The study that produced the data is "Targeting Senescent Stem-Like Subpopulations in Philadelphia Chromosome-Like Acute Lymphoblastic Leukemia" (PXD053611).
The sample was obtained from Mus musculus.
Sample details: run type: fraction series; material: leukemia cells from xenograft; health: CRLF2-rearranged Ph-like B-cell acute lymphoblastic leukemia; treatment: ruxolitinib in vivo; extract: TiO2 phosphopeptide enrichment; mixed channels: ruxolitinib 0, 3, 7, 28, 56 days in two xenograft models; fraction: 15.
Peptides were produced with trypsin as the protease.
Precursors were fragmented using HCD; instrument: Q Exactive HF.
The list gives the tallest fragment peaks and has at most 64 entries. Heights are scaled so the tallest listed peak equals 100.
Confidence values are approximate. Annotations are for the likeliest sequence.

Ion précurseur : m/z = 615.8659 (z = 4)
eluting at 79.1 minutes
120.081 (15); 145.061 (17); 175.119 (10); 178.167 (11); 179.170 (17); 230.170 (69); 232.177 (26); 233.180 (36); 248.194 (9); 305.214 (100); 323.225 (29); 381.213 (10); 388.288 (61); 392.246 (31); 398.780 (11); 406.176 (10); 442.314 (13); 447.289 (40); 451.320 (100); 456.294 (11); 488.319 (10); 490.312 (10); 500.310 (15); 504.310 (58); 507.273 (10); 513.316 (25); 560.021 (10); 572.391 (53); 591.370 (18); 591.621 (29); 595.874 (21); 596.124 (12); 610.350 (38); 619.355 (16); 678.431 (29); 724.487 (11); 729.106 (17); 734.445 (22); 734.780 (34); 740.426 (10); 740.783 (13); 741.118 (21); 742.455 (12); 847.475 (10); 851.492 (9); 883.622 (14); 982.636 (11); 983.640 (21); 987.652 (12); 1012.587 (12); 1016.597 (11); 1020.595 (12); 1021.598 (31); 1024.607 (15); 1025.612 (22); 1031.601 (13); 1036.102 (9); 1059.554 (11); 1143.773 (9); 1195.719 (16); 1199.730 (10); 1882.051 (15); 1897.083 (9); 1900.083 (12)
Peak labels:
451.320,y1 +K(tmtpro)
883.622,y2 +K(tmtpro)
442.314,y2(2+)
1143.773,y4 +FL
572.391,y4(2+)
678.431,y6(2+) +PD
392.246,b1 +(tmtpro)-S
447.289,b3-H3PO4(2+)
504.310,b4-H3PO4(2+)
610.350,b6-H3PO4(2+)
740.426,b8-H3PO4(2+)
591.370,p-H3PO4(4+)
120.081,imm. F
305.214,whole tag
591.621,p-H3PO4(4+) 13C
Best hit: (tmtpro)-SK(tmtpro)S(ph)NPDFLK(tmtpro)K(tmtpro)
Estimated probability: 98%
Molecular formula: C84[13C]28H187N18[15N]8O31P; Calculated mass: 2459.4295 Da; Intensity explained: 40%; Bonds covered: 5 of 9; Residues the ladder does not order: K2-N4, P5-D6, F7-L8